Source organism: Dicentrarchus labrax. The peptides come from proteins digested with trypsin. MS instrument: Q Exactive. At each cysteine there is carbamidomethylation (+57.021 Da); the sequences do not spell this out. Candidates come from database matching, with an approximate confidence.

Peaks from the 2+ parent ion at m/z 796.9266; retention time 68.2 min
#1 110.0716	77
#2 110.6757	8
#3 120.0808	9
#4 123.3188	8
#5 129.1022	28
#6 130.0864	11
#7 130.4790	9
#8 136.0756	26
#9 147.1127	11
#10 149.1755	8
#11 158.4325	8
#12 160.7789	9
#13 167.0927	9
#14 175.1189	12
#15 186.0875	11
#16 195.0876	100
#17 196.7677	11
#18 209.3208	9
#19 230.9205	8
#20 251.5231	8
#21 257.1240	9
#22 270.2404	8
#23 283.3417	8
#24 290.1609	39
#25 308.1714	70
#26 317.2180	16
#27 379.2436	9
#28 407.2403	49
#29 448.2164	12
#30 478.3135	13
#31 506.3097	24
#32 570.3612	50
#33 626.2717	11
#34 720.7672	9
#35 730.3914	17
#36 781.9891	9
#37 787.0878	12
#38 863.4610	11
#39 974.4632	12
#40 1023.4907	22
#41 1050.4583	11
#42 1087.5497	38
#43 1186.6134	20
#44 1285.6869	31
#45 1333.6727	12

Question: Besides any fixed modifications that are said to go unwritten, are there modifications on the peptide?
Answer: No reportable modification.

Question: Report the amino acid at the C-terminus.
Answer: It is lysine (K).

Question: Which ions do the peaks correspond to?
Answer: 110.0716 = imm(H); 129.1022 = y1-H2O; 130.0864 = y1-NH3; 147.1127 = y1; 167.0927 = a2; 195.0876 = b2; 290.1609 = b3-H2O; 308.1714 = b3; 317.2180 = y3; 379.2436 = a4; 407.2403 = b4; 478.3135 = a5; 506.3097 = b5; 570.3612 = y6; 730.3914 = y7; 863.4610 = b8; 974.4632 = y9; 1023.4907 = b9; 1087.5497 = y10; 1186.6134 = y11; 1285.6869 = y12

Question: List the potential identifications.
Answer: HGIVVIDECPGVGIK
Reliability: 0.99